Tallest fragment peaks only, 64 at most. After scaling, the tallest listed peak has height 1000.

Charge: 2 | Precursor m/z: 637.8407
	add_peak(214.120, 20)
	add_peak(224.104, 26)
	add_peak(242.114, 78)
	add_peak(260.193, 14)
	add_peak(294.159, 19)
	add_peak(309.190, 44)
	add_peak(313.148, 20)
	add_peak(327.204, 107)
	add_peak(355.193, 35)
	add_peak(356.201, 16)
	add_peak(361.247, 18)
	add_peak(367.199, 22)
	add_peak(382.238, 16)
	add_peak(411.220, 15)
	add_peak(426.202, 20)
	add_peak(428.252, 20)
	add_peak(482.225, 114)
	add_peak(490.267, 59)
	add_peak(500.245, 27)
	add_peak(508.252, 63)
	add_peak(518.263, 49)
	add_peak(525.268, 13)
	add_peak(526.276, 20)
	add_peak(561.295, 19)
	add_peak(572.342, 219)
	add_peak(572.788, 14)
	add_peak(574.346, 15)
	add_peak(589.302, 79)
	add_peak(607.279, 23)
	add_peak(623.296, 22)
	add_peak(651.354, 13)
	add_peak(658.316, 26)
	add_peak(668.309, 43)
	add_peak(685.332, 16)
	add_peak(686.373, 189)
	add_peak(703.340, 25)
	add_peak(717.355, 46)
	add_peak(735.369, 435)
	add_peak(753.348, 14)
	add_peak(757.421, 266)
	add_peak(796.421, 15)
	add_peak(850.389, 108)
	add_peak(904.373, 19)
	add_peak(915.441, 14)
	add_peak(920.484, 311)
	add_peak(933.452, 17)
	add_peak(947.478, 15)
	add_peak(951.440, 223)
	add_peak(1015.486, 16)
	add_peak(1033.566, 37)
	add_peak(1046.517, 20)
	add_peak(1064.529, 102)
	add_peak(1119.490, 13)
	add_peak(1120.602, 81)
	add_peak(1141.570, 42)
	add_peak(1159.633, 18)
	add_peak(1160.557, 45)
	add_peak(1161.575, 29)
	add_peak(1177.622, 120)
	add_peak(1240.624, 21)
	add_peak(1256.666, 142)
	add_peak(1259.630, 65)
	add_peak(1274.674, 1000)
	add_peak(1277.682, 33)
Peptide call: PGSIYANPNTLK
Assignment confidence: 0.99
Chemical formula: C57H91N15O18; Bond coverage: 9 of 11; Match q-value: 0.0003; Source protein: TonB-linked outer membrane protein, SusC/RagA family (SAMN05444388_101374, A0A1M5GE35); Species: Flavobacterium johnsoniae; Termini: one end was not made by the enzyme; Residues the ladder does not order: P8-N9, L11-K12
Assigned peaks: a3 (214.120) | b3-H2O (224.104) | b3 (242.114) | y2 (260.193) | a4 (327.204) | b4 (355.193) | y3 (361.247) | a5 (490.267) | b5-H2O (500.245) | b5 (518.263) | y5 (572.342) | b6 (589.302) | b7-H2O (685.332) | y6 (686.373) | b7 (703.340) | y7 (757.421) | y8 (920.484) | b10 (1015.486) | y9 (1033.566) | y10 (1120.602) | y11 (1177.622) | prec (1274.674)

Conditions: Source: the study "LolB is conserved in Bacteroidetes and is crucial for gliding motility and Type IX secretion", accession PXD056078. The sample material stems from Flavobacterium johnsoniae. The digesting enzyme was trypsin. The peptides were measured on timsTOF Pro.